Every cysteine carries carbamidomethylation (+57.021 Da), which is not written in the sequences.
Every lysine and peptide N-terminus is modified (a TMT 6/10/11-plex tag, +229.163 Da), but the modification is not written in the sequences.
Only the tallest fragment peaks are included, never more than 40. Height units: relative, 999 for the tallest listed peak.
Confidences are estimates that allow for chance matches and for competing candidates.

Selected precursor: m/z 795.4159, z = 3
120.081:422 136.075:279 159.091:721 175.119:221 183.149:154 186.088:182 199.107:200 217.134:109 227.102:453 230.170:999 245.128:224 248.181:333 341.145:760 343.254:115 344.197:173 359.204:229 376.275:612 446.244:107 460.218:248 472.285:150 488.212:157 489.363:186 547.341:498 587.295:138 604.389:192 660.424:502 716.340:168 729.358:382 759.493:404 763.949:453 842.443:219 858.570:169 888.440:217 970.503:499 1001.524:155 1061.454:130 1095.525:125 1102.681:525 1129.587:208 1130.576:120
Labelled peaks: y1 +R 175.119 | y3 +PS 359.204 | y4 +I 472.285 | y8 888.440 | y9 +L 1001.524 | y10 +Q 1129.587 | b2 +DT 446.244 | b5 +PEG 729.358 | b6 +L 842.443 | b7 +Q 970.503 | immonium W 159.091 | tag ion 230.170
Best match: DTPEGLQWVQLSAEEIPSR (prob. 99%)
PTMs: only the fixed ones
Chemical formula: C102[13C]4H167N26[15N]O35
Theoretical neutral mass: 2383.2222 Da
Intensity explained: 34%
Bonds covered: 10 of 18
Protein match: Bromodomain adjacent to zinc finger domain protein 2A (BAZ2A, Q9UIF9)
Position in protein: 626-644
Organism: Homo sapiens
Observed mass: 2383.226 Da
Order not fixed by the main ion series: D1-T2, P3-G5, W8-V9, S12-E15, P17-S18

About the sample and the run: The sample was obtained from Homo sapiens. Experimental condition: strain: SaOS-2; material: osteosarcoma cells; tmt mix: MST4 overexpression and empty vector control, three replicates each. The proteins underwent trypsin digestion. MS/MS on Orbitrap Fusion, fragmentation by HCD.